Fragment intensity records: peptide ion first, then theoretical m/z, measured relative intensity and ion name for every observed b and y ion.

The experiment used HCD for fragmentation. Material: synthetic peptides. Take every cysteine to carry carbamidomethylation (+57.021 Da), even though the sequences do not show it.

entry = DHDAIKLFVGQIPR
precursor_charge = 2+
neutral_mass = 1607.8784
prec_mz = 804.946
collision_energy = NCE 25
n	mz	Rel. Int.	ion
1	175.119	3	y1+
2	253.093	17	b2+
3	272.172	18	y2+
4	368.120	18	b3+
5	385.256	6	y3+
6	439.157	37	b4+
7	513.314	4	y4+
8	552.241	48	b5+
9	570.336	24	y5+
10	621.390	3	y11++
11	669.404	13	y6+
12	678.904	19	y12++
13	680.336	12	b6+
14	747.433	100	y13++
15	793.420	17	b7+
16	816.473	33	y7+
17	929.557	44	y8+
18	940.489	12	b8+
19	1039.557	12	b9+
20	1057.652	46	y9+
21	1096.579	2	b10+
22	1170.736	16	y10+
23	1224.637	4	b11+
24	1241.773	14	y11+
25	1337.721	11	b12+
26	1356.800	10	y12+
27	1434.774	1	b13+
$$$$

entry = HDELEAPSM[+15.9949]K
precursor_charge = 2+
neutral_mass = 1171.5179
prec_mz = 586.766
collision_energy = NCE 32
n	mz	Rel. Int.	ion
1	147.113	18	y1+
2	253.093	100	b2+
3	294.148	17	y2+
4	348.153	3	b6++
5	381.180	11	y3+
6	382.136	32	b3+
7	396.680	2	b7++
8	478.233	64	y4+
9	495.220	23	b4+
10	549.270	33	y5+
11	624.262	46	b5+
12	678.313	13	y6+
13	695.299	89	b6+
14	791.397	14	y7+
15	792.352	5	b7+
16	879.384	15	b8+
17	920.439	24	y8+
18	1026.420	4	b9+
19	1035.466	35	y9+
$$$$

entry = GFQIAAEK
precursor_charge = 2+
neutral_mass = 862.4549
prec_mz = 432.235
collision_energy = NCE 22
n	mz	Rel. Int.	ion
1	147.113	5	y1+
2	205.097	34	b2+
3	276.155	5	y2+
4	330.190	28	y6++
5	333.156	22	b3+
6	403.724	9	y7++
7	418.230	37	y4+
8	446.240	3	b4+
9	517.277	2	b5+
10	531.314	68	y5+
11	659.372	100	y6+
$$$$

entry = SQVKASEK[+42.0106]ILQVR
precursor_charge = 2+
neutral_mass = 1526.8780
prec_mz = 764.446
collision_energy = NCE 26
n	mz	Rel. Int.	ion
1	175.119	15	y1+
2	216.098	60	b2+
3	274.187	10	y2+
4	315.166	36	b3+
5	402.246	19	y3+
6	443.261	7	b4+
7	514.298	31	b5+
8	515.330	17	y4+
9	601.330	7	b6+
10	607.367	74	y10++
11	628.414	13	y5+
12	656.901	62	y11++
13	720.930	2	y12++
14	730.373	13	b7+
15	798.520	16	y6+
16	900.479	4	b8+
17	927.562	18	y7+
18	1013.563	15	b9+
19	1014.594	69	y8+
20	1085.631	100	y9+
21	1126.647	12	b10+
22	1213.726	37	y10+
23	1254.705	4	b11+
24	1312.795	17	y11+
25	1353.774	9	b12+
$$$$

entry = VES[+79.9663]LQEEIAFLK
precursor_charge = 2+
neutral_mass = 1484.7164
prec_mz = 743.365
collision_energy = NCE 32
n	mz	Rel. Int.	ion
1	147.113	72	y1+
2	229.118	43	b2+
3	260.197	37	y2+
4	396.117	18	b3+
5	407.265	66	y3+
6	478.302	45	y4+
7	489.269	9	y8++
8	591.386	25	y5+
9	720.429	30	y6+
10	849.472	100	y7+
11	977.530	65	y8+
12	1079.466	11	b9+
13	1090.614	11	y9+
14	1257.613	13	y10+
$$$$

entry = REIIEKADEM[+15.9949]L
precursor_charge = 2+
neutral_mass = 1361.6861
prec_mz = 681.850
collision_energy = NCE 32
n	mz	Rel. Int.	ion
1	132.102	5	y1+
2	279.137	41	y2+
3	286.151	7	b2+
4	399.235	22	b3+
5	408.180	10	y3+
6	420.751	12	b7++
7	426.194	5	y7++
8	478.264	51	b8++
9	512.319	46	b4+
10	542.785	37	b9++
11	594.244	5	y5+
12	616.303	29	b10++
13	641.362	100	b5+
14	722.339	10	y6+
15	769.457	54	b6+
16	840.494	37	b7+
17	851.382	7	y7+
18	955.521	66	b8+
19	964.466	2	y8+
20	1084.563	44	b9+
$$$$

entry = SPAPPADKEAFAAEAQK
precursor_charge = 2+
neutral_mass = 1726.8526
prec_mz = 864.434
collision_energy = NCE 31
n	mz	Rel. Int.	ion
1	147.113	3	y1+
2	185.092	8	b2+
3	256.129	7	b3+
4	275.171	5	y2+
5	346.208	8	y3+
6	353.182	4	b4+
7	475.251	3	y4+
8	546.288	3	y5+
9	617.325	3	y6+
10	627.312	1	b13++
11	636.299	2	b7+
12	688.346	9	y13++
13	691.833	2	b14++
14	727.352	2	b15++
15	736.873	100	y14++
16	764.394	3	y7+
17	772.391	10	y15++
18	791.381	1	b16++
19	820.918	3	y16++
20	835.431	3	y8+
21	964.473	4	y9+
22	1092.568	5	y10+
23	1111.542	2	b11+
24	1182.579	1	b12+
25	1207.595	3	y11+
26	1253.616	2	b13+
27	1278.632	2	y12+
28	1375.685	10	y13+
29	1382.659	3	b14+
30	1453.696	2	b15+
31	1472.738	7	y14+
32	1543.775	2	y15+
$$$$

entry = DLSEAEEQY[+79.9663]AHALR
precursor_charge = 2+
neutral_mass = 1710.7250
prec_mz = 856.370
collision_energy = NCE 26
n	mz	Rel. Int.	ion
1	175.119	100	y1+
2	359.240	27	y3+
3	496.299	32	y4+
4	516.230	32	b5+
5	634.277	35	y10++
6	742.314	83	y12++
7	810.366	51	y6+
8	1067.467	37	y8+
9	1196.510	41	y9+
10	1267.547	35	y10+
$$$$

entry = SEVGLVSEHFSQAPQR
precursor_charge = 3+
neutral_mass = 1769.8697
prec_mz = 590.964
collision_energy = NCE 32
n	mz	Rel. Int.	ion
1	175.119	8	y1+
2	217.082	100	b2+
3	303.178	1	y2+
4	316.150	8	b3+
5	373.172	6	b4+
6	400.230	24	y3+
7	471.267	15	y4+
8	485.746	29	y8++
9	486.256	18	b5+
10	550.268	5	y9++
11	593.784	37	y10++
12	599.326	8	y5+
13	643.318	43	y11++
14	686.358	38	y6+
15	699.860	14	y12++
16	728.371	85	y13++
17	777.905	56	y14++
18	833.426	40	y7+
19	970.485	23	y8+
20	1099.528	7	y9+
21	1186.560	19	y10+
22	1285.628	3	y11+
$$$$